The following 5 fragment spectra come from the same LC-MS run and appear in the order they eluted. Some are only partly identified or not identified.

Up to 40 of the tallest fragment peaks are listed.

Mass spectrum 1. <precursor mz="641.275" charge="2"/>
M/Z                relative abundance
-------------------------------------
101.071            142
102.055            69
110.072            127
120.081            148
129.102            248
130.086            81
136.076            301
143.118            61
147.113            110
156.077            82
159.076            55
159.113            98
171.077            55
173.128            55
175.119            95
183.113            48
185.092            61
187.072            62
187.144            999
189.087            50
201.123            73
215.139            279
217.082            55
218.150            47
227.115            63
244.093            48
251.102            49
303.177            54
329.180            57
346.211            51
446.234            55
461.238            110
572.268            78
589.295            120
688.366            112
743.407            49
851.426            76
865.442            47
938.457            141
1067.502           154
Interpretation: GYSDPGQDDQAK isolated at M+1 [0.85]
Calculated monoisotopic mass: 1279.5317 Da
Backbone bonds with an ion: 4 of 11
Annotated peaks: 147.113 (y1 +K) | 218.150 (y2 +A) | 346.211 (y3 +Q) | 461.238 (y4 +D) | 129.102 (y1-H2O) | 130.086 (y1-NH3) | 201.123 (y2-NH3) | 329.180 (y3-NH3) | 101.071 (imm Q) | 136.076 (imm Y)

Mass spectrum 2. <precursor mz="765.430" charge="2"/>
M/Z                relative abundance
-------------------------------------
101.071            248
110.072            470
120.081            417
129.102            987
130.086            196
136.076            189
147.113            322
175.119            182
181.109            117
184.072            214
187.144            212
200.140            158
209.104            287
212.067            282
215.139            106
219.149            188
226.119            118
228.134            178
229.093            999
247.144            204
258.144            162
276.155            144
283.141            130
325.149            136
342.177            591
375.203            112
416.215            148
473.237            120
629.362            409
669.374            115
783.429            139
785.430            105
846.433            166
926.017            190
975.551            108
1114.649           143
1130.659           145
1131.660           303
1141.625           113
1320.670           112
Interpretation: KATN[Deamidated]GQALTLAAIEK [0.98]
Calculated monoisotopic mass: 1528.8461 Da
Backbone bonds with an ion: 6 of 14
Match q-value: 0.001
Annotated peaks: 147.113 (y1 +K) | 276.155 (y2 +E) | 1114.649 (y11) | 200.140 (b2 +KA) | 416.215 (b4 +TN[Deamidated]) | 473.237 (b5 +G) | 1141.625 (b12) | 129.102 (y1-H2O) | 130.086 (y1-NH3) | 258.144 (y2-H2O) | 101.071 (imm Q)

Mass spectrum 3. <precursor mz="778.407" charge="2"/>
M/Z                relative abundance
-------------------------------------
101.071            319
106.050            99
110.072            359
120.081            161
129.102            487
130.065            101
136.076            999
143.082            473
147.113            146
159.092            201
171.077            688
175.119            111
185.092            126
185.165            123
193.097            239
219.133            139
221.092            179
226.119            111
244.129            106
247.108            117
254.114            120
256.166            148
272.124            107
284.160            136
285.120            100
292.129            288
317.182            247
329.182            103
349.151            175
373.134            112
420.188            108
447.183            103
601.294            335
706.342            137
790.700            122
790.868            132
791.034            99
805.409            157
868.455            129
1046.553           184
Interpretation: VLKDEGYIAGYQIS [0.80]
Annotated peaks: 106.050 (y1 +S) | 219.133 (y2 +I) | 805.409 (b7) | 1046.553 (b10 +IAG) | 329.182 (y3-H2O) | 185.165 (a2) | 292.129 (internal AGY) | 349.151 (internal GYQ) | 420.188 (internal AGYQ) | 101.071 (imm Q) | 136.076 (imm Y)

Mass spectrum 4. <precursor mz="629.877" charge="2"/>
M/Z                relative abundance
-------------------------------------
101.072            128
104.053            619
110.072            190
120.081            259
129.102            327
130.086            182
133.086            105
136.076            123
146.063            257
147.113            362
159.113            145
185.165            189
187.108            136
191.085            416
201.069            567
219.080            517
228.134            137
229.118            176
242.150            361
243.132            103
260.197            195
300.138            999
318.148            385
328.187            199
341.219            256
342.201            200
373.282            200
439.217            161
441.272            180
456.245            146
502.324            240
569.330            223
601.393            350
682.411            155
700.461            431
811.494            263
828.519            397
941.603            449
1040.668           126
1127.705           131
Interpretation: MSVLQVVELIK [0.99]
Calculated monoisotopic mass: 1257.7366 Da
Backbone bonds with an ion: 10 of 10
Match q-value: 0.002
Peptide ends: one end was not made by the enzyme
Annotated peaks: 147.113 (y1 +K) | 260.197 (y2 +I) | 373.282 (y3 +L) | 502.324 (y4 +E) | 601.393 (y5 +V) | 700.461 (y6 +V) | 828.519 (y7 +Q) | 941.603 (y8 +L) | 1040.668 (y9 +V) | 1127.705 (y10 +S) | 219.080 (b2 +MS) | 318.148 (b3 +V) | 129.102 (y1-H2O) | 130.086 (y1-NH3) | 811.494 (y7-NH3) | 201.069 (b2-H2O) | 300.138 (b3-H2O) | 191.085 (a2) | 159.113 (internal SV-CO) | 187.108 (internal SV) | 228.134 (internal QV) | 229.118 (internal VE) | 242.150 (internal LQ) | 243.132 (internal EL) | 328.187 (internal VVE) | 341.219 (internal VLQ) | 342.201 (internal VEL) | 441.272 (internal VVEL) | 456.245 (internal QVVE) | 101.072 (imm Q) | 104.053 (imm M)

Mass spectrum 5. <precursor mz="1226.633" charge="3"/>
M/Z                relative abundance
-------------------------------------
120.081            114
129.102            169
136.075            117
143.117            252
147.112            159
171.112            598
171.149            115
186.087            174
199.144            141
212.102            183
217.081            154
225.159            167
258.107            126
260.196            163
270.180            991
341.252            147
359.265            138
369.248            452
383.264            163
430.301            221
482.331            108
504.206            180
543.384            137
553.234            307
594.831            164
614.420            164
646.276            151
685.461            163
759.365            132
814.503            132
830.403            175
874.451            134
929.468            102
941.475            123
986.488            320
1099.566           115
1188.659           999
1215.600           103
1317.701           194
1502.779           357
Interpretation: AVVVLDENN[Deamidated]NVLHSELVSEIGQEPNYEAALAVLK [0.30] / AVVVLDEN[Deamidated]NNVLHSELVSEIGQEPNYEAALAVLK [0.30] / AVVVLDENNN[Deamidated]VLHSELVSEIGQEPNYEAALAVLK [0.25]
Same sequence; the site is what is uncertain.
Annotated peaks (best match): 147.112 (y1 +K) | 260.196 (y2 +L) | 359.265 (y3 +V) | 430.301 (y4 +A) | 543.384 (y5 +L) | 614.420 (y6 +A) | 685.461 (y7 +A) | 814.503 (y8 +E) | 1188.659 (y11 +PNY) | 594.831 (y11 2+) | 1317.701 (y12 +E) | 1502.779 (y14 +GQ) | 171.112 (b2 +AV) | 270.180 (b3 +V) | 369.248 (b4 +V) | 482.331 (b5 +L) | 874.451 (b16 2+) | 129.102 (y1-H2O) | 341.252 (y3-H2O) | 143.117 (a2) | 171.149 (internal VV-CO) | 186.087 (internal GQ) | 199.144 (internal VV) | 212.102 (internal PN) | 217.081 (internal SE) | 258.107 (internal QE) | 504.206 (internal EPNY) | 646.276 (internal PNYEAA) | 136.075 (imm Y)

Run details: Protease: trypsin. MS/MS on Q Exactive HF, fragmentation by HCD.